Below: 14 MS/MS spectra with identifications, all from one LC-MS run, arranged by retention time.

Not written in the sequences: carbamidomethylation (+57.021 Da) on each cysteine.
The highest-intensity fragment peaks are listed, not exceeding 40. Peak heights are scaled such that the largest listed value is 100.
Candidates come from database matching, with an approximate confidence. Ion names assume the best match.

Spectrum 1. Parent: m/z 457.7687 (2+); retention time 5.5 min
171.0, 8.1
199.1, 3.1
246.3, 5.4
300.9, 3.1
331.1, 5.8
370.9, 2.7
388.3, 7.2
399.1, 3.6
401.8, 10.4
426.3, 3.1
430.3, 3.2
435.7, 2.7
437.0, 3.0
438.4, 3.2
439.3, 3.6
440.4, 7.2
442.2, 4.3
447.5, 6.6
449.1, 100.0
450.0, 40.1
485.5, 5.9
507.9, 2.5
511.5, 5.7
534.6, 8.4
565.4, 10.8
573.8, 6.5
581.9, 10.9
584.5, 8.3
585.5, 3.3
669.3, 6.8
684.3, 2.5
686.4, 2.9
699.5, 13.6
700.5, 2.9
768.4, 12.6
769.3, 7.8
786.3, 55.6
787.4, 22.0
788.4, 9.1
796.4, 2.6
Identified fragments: 246.3 [y2]; 430.3 [y4]; 449.1 [precursor-H2O^2]; 565.4 [b5-NH3]; 669.3 [b6]; 768.4 [b7]; 786.3 [y7]; 787.4 [y7 iso1]
Peptide call: KEINPSVK [high, 95%]
Mods: none
Theoretical neutral mass: 913.5233 Da
Mass error: -0.5 ppm
Intensity explained: 51%
Stretches of unproven order: E2-N4, P5-S6

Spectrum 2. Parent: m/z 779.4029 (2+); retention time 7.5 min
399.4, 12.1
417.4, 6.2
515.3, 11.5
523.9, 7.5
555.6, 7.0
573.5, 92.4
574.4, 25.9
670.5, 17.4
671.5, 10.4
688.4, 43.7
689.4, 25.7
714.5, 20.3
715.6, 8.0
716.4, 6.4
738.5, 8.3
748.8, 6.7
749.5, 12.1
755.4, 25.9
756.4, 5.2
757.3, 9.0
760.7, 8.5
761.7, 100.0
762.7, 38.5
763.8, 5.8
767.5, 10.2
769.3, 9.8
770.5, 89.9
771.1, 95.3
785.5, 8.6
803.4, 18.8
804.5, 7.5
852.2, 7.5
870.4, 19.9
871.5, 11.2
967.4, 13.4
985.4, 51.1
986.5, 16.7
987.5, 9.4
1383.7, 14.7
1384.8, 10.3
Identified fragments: 523.9 [y9^2]; 573.5 [y5]; 574.4 [y5 iso1]; 688.4 [y6]; 689.4 [y6 iso1]; 755.4 [b7]; 756.4 [b7 iso1]; 770.5 [precursor-H2O^2]; 785.5 [y7-H2O]; 803.4 [y7]; 804.5 [y7 iso1]; 870.4 [b8]; 871.5 [b8 iso1]; 967.4 [b9-H2O]; 985.4 [b9]; 986.5 [b9 iso1]; 1383.7 [b13]; 1384.8 [b13 iso1]
Peptide call: IGVLEQDDDKGGRR [high, 90%]
Mods: none
Theoretical neutral mass: 1556.7907 Da
Mass error: +0.4 ppm
Intensity explained: 54%
Stretches of unproven order: I1-E5, Q6-D7, K10-R13

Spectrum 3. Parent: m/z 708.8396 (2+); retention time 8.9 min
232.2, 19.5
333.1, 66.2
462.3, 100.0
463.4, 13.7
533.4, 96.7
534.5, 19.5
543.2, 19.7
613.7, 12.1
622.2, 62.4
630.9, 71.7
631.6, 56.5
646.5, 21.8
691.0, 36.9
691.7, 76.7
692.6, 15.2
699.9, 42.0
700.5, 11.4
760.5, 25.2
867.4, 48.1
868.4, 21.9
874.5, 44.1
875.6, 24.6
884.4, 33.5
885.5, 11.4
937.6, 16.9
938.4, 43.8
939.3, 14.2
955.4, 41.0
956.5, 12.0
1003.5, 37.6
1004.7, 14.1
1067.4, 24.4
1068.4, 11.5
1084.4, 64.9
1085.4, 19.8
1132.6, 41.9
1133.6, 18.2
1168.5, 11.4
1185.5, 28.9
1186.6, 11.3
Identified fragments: 232.2 [y2]; 333.1 [y3]; 462.3 [y4]; 463.4 [y4 iso1]; 533.4 [y5]; 534.5 [y5 iso1]; 543.2 [b5]; 630.9 [y11^2]; 646.5 [y6]; 699.9 [precursor-H2O^2]; 760.5 [y7]; 874.5 [y8]; 875.6 [y8 iso1]; 884.4 [b8]; 885.5 [b8 iso1]; 937.6 [b9-H2O]; 955.4 [b9]; 956.5 [b9 iso1]; 1003.5 [y9]; 1004.7 [y9 iso1]; 1067.4 [b10-NH3]; 1068.4 [b10-NH3 iso1]; 1084.4 [b10]; 1085.4 [b10 iso1]; 1132.6 [y10]; 1133.6 [y10 iso1]; 1168.5 [b11-NH3]; 1185.5 [b11]; 1186.6 [b11 iso1]
Peptide call: GVQEENNLAETGR [very high, 99%]
Mods: none
Theoretical neutral mass: 1415.6641 Da
Mass error: +0.4 ppm
Intensity explained: 71%
Stretches of unproven order: G1-V2, G12-R13

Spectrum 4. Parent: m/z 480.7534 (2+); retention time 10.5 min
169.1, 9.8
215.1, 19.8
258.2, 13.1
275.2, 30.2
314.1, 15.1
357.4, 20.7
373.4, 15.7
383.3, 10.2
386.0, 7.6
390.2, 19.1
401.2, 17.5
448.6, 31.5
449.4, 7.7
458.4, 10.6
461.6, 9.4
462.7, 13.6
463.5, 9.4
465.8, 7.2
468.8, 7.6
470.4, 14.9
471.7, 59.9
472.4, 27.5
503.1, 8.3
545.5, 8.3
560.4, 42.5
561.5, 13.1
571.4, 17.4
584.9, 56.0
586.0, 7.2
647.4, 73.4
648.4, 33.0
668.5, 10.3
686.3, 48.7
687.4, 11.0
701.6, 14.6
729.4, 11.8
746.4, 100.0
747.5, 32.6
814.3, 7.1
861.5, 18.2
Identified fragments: 215.1 [b2]; 258.2 [y2-NH3]; 275.2 [y2]; 383.3 [b4-H2O]; 390.2 [y3]; 401.2 [b4]; 458.4 [b5]; 471.7 [precursor-H2O^2]; 560.4 [y5]; 561.5 [y5 iso1]; 571.4 [b6]; 647.4 [y6]; 648.4 [y6 iso1]; 686.3 [b7]; 687.4 [b7 iso1]; 729.4 [y7-NH3]; 746.4 [y7]; 747.5 [y7 iso1]; 814.3 [b8]; 861.5 [y8]
Peptide call: VDVSGLDQK [very high, 99%]
Mods: none
Theoretical neutral mass: 959.4924 Da
Mass error: -0.1 ppm
Intensity explained: 66%
Stretches of unproven order: none

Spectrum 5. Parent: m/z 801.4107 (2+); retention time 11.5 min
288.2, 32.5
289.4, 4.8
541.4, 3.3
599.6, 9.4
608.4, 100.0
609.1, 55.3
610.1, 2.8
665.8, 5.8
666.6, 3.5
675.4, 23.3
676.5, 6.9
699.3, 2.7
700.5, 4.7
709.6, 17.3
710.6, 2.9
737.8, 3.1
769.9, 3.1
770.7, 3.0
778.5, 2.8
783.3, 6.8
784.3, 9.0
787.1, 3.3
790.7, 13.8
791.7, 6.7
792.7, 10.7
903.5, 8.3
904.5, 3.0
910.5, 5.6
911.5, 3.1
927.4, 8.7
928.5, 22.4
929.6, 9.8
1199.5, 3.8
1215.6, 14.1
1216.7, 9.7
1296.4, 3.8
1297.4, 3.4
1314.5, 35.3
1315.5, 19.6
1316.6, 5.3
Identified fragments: 288.2 [y2]; 599.6 [y11-H2O^2]; 608.4 [y11^2]; 675.4 [y6]; 676.5 [y6 iso1]; 699.3 [b7]; 700.5 [y13-H2O^2]; 709.6 [y13^2]; 790.7 [y7]; 791.7 [y7 iso1]; 792.7 [precursor-H2O^2]; 903.5 [y8]; 904.5 [y8 iso1]; 910.5 [b9-NH3]; 911.5 [b9-NH3 iso1]; 927.4 [b9]; 1199.5 [b12]; 1215.6 [y11]; 1216.7 [y11 iso1]; 1314.5 [b13]; 1315.5 [b13 iso1]
Peptide call: ALSDPSQLDSGKDLR [very high, 99%]
Mods: none
Theoretical neutral mass: 1600.8057 Da
Mass error: +0.7 ppm
Intensity explained: 69%
Stretches of unproven order: A1-L2, S3-D4, P5-Q7, S10-K12, L14-R15

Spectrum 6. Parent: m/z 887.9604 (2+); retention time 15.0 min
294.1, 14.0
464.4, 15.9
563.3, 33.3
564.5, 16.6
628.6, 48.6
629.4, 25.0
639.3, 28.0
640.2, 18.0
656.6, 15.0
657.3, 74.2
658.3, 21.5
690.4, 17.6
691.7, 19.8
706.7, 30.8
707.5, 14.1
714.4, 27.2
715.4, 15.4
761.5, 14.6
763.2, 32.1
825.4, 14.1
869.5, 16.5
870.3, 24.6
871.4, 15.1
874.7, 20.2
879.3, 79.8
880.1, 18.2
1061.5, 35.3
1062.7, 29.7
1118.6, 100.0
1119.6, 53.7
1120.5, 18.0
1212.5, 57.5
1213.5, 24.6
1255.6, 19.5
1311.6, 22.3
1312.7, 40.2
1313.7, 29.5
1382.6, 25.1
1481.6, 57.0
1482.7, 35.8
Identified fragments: 294.1 [y2]; 464.4 [y4]; 563.3 [y5]; 564.5 [y5 iso1]; 628.6 [y12^2]; 639.3 [b6-H2O]; 656.6 [y13^2 or b13^2]; 657.3 [b6]; 658.3 [b6 iso1]; 691.7 [b14^2]; 706.7 [y14^2]; 714.4 [b7]; 715.4 [b7 iso1]; 763.2 [y15^2]; 879.3 [precursor-H2O^2]; 1061.5 [y10]; 1062.7 [y10 iso1]; 1118.6 [y11]; 1119.6 [y11 iso1]; 1212.5 [b12]; 1213.5 [b12 iso1]; 1255.6 [y12]; 1311.6 [b13]; 1312.7 [y13]; 1313.7 [y13 iso1]; 1382.6 [b14]; 1481.6 [b15]; 1482.7 [b15 iso1]
Peptide call: SYIVGHGPSQADVAVFK [very high, 99%]
Mods: none
Theoretical neutral mass: 1773.9050 Da
Mass error: +0.7 ppm
Intensity explained: 82%
Stretches of unproven order: S1-Y2, P8-D12, F16-K17

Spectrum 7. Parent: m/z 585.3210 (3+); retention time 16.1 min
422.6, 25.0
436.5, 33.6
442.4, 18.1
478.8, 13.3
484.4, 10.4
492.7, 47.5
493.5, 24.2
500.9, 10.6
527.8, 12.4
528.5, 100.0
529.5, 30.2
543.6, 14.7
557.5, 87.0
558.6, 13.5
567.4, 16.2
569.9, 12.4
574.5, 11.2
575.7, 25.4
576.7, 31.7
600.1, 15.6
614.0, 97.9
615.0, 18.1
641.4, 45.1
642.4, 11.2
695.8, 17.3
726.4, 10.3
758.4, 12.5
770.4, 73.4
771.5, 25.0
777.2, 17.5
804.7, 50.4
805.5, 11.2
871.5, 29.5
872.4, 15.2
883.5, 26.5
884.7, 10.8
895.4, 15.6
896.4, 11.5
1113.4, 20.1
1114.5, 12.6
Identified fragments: 436.5 [b7^2]; 442.4 [y8^2]; 492.7 [b8^2]; 528.5 [y5]; 529.5 [y5 iso1]; 557.5 [b9^2]; 614.0 [b10^2]; 641.4 [y6]; 642.4 [y6 iso1]; 726.4 [b12^2]; 758.4 [b6]; 770.4 [y7]; 771.5 [y7 iso1]; 804.7 [b14^2]; 871.5 [b7]; 872.4 [b7 iso1]; 883.5 [y8]; 884.7 [y8 iso1]; 1113.4 [b9]; 1114.5 [b9 iso1]
Peptide call: YIHSQELLEIPQGVK [very high, 99%]
Mods: none
Theoretical neutral mass: 1752.9410 Da
Mass error: +0.1 ppm
Intensity explained: 70%
Stretches of unproven order: Y1-E6, P11-Q12, G13-V14

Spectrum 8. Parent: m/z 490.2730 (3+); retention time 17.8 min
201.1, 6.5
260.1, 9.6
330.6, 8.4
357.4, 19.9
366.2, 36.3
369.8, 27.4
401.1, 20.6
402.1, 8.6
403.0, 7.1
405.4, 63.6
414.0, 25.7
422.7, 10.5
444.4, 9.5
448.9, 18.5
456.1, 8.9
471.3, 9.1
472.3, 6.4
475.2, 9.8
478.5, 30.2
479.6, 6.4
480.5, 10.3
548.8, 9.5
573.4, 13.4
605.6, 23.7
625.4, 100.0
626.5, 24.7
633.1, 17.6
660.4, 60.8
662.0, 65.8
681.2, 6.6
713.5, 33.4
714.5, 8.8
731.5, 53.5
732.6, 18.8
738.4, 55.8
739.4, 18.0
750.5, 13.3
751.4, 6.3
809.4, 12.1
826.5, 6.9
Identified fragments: 260.1 [y2]; 330.6 [y6^2]; 357.4 [y7-H2O^2]; 366.2 [y7^2]; 369.8 [b6^2]; 405.4 [b7^2]; 422.7 [y8^2]; 444.4 [y4]; 448.9 [b8^2]; 548.8 [b10^2]; 573.4 [y5]; 605.6 [b11^2]; 625.4 [b5]; 626.5 [b5 iso1]; 660.4 [y6]; 662.0 [b12^2]; 731.5 [y7]; 732.6 [y7 iso1]; 738.4 [b6]; 739.4 [b6 iso1]; 809.4 [b7]; 826.5 [y8-H2O]
Peptide call: KYDAFIASEALIK [very high, 99%]
Mods: none
Theoretical neutral mass: 1467.7973 Da
Mass error: -0.1 ppm
Intensity explained: 74%
Stretches of unproven order: K1-F5

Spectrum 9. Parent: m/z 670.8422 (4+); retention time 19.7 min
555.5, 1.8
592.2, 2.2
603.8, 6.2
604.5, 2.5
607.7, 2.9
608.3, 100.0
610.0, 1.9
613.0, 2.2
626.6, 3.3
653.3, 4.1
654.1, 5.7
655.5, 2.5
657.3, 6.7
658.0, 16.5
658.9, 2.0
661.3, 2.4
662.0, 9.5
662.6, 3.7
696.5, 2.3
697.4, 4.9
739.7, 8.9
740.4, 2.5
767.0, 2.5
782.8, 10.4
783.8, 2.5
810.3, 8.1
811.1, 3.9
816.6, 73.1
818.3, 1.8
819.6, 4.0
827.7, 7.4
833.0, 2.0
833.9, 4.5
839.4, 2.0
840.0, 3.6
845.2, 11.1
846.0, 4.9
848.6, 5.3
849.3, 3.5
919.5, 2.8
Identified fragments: 697.4 [y7]; 739.7 [y21^3]; 782.8 [y22^3]; 810.3 [y8 or y23-H2O^3]; 845.2 [y24^3]
Peptide call: FSTEEEAIKLGNETTYGLAAAVHTK [very high, 99%]
Mods: none
Theoretical neutral mass: 2679.3392 Da
Mass error: +0.2 ppm
Intensity explained: 12%
Stretches of unproven order: S2-T3, E5-L18, A19-K25

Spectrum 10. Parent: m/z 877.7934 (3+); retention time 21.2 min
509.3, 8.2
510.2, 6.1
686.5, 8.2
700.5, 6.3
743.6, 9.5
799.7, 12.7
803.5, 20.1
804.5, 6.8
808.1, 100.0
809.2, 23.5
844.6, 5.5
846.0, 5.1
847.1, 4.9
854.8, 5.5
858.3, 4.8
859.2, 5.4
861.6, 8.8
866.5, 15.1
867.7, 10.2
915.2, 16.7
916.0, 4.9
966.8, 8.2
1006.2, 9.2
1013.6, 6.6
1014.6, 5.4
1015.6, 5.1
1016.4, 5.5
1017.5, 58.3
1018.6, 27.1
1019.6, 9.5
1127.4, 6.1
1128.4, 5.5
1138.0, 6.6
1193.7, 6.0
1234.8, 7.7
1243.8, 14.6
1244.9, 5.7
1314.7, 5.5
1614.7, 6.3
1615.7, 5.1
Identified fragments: 509.3 [y9^2]; 686.5 [b12^2 or y12-H2O^2]; 700.5 [y6]; 743.6 [b13^2]; 803.5 [b7]; 804.5 [b7 iso1]; 808.1 [b14^2]; 866.5 [y15^2]; 915.2 [y16^2]; 966.8 [b17^2]; 1013.6 [b9]; 1014.6 [b9 iso1]; 1017.5 [y9]; 1018.6 [y9 iso1]; 1193.7 [b21^2]; 1614.7 [b14]; 1615.7 [b14 iso1]
Peptide call: ATLRPYTPINDENEPGYVELLVK [high, 90%]
Mods: none
Theoretical neutral mass: 2630.3592 Da
Mass error: -0.3 ppm
Intensity explained: 64%
Stretches of unproven order: A1-T7, N10-N13, P15-Y17, V18-L21, V22-K23

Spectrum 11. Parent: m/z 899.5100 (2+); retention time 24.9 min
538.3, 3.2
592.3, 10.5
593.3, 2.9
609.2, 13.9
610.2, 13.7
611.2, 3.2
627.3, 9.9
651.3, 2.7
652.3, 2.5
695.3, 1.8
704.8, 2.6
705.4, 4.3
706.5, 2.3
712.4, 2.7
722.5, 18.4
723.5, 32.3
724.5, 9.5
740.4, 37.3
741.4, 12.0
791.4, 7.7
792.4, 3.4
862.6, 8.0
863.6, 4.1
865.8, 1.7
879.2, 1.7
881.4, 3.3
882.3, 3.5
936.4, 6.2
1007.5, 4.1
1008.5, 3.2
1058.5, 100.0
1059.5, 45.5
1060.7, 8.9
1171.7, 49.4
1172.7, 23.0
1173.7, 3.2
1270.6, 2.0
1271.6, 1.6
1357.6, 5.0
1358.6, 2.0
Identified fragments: 593.3 [y5]; 609.2 [b7-H2O]; 627.3 [b7]; 712.4 [a8]; 723.5 [b8-NH3]; 724.5 [b8-NH3 iso1]; 740.4 [b8]; 741.4 [b8 iso1]; 791.4 [y7]; 792.4 [y7 iso1]; 862.6 [y8]; 863.6 [y8 iso1]; 936.4 [b10]; 1007.5 [b11]; 1008.5 [b11 iso1]; 1058.5 [y10]; 1059.5 [y10 iso1]; 1171.7 [y11]; 1172.7 [y11 iso1]; 1270.6 [y12]; 1271.6 [y12 iso1]; 1357.6 [y13]; 1358.6 [y13 iso1]
Peptide call: AANIASVLPVAPTDIAFK [high, 90%]
Mods: none
Theoretical neutral mass: 1797.0036 Da
Mass error: +1.0 ppm
Intensity explained: 82%
Stretches of unproven order: A1-A5, P9-V10, P12-T13, D14-K18

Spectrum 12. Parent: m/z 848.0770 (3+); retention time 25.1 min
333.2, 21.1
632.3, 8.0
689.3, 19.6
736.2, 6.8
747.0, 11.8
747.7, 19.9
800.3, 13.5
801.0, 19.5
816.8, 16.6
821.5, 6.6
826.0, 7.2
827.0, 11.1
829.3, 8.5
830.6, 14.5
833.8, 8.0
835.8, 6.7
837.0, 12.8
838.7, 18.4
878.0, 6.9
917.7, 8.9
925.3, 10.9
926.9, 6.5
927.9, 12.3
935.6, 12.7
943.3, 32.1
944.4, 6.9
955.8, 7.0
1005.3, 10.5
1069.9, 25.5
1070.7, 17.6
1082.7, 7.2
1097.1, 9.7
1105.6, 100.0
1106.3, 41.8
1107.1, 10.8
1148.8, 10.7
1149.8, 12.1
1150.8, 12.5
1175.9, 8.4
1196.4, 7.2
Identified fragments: 333.2 [y3]; 632.3 [y6]; 689.3 [y7]; 800.3 [y15^2]; 830.6 [b9]; 878.0 [b17^2]; 927.9 [b18^2]; 935.6 [y9]; 943.3 [b10]; 944.4 [b10 iso1]; 955.8 [b19^2]; 1105.6 [b22^2]
Peptide call: AILSGEGDSLPEGAFYM(+15.99)VGDLASAR [high, 90%]
Mods: oxidation on M17
Theoretical neutral mass: 2541.2057 Da
Mass error: +1.4 ppm
Intensity explained: 42%
Stretches of unproven order: A1-S9, P11-Y16, D20-A22, S23-R25

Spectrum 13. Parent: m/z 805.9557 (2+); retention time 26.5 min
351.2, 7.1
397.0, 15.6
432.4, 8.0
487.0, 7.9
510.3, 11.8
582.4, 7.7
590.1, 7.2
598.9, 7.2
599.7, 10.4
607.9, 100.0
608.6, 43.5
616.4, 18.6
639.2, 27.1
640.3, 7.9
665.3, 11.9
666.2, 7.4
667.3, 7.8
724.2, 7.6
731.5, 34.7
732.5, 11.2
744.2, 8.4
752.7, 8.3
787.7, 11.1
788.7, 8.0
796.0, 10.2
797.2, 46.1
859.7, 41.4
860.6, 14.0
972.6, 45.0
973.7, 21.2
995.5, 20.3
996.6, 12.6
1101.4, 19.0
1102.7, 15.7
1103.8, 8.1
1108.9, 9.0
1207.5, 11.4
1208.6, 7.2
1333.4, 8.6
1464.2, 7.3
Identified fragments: 397.0 [b4]; 432.4 [y4]; 487.0 [y9^2]; 510.3 [b5]; 598.9 [y11-H2O^2]; 607.9 [y11^2]; 616.4 [y6]; 639.2 [b6]; 640.3 [b6 iso1]; 665.3 [y12^2]; 731.5 [y7]; 732.5 [y7 iso1]; 797.2 [precursor-H2O^2]; 859.7 [y8]; 860.6 [y8 iso1]; 972.6 [y9]; 973.7 [y9 iso1]; 995.5 [b9]; 996.6 [b9 iso1]; 1101.4 [y10]
Peptide call: (-17.03)-QAVDLELKDLAATLK [very high, 99%]
Mods: cyclisation to pyroglutamate on the N-terminus
Theoretical neutral mass: 1609.8927 Da
Mass error: +2.6 ppm
Intensity explained: 69%
Stretches of unproven order: Q1-V3, L10-A11, A12-K15

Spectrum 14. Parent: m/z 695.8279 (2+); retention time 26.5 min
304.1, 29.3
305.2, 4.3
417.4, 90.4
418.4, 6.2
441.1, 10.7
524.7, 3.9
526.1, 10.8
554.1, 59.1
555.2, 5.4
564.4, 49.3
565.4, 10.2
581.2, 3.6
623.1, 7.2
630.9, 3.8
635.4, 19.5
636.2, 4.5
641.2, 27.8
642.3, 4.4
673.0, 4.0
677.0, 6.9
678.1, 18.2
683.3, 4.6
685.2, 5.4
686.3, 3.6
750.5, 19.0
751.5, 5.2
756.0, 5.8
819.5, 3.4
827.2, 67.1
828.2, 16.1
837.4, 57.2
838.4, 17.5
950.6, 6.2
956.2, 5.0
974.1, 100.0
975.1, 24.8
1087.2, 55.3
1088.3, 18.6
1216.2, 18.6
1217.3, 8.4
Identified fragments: 304.1 [y2]; 417.4 [y3]; 418.4 [y3 iso1]; 441.1 [b4]; 526.1 [a5]; 554.1 [b5]; 555.2 [b5 iso1]; 564.4 [y4]; 565.4 [y4 iso1]; 623.1 [b6-H2O]; 635.4 [y5]; 636.2 [y5 iso1]; 641.2 [b6]; 642.3 [b6 iso1]; 750.5 [y6]; 751.5 [y6 iso1]; 819.5 [y7-H2O]; 827.2 [b8]; 828.2 [b8 iso1]; 837.4 [y7]; 838.4 [y7 iso1]; 950.6 [y8]; 974.1 [b9]; 975.1 [b9 iso1]; 1087.2 [b10]; 1088.3 [b10 iso1]
Peptide call: (-17.03)-QVDDLSDAFIER [very high, 99%]
Mods: cyclisation to pyroglutamate on the N-terminus
Theoretical neutral mass: 1389.6412 Da
Mass error: +0.0 ppm
Intensity explained: 88%
Stretches of unproven order: Q1-D4, E11-R12

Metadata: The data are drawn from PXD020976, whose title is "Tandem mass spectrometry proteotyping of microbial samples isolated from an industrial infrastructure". Cell pellets lysed in LDS buffer with bead-beating, short SDS-PAGE migration, in-gel trypsin digestion, nanoLC C18 gradient, LTQ-Orbitrap XL MS/MS. The peptides come from proteins digested with trypsin. Low-resolution MS/MS; allow 0.5 m/z on fragment masses.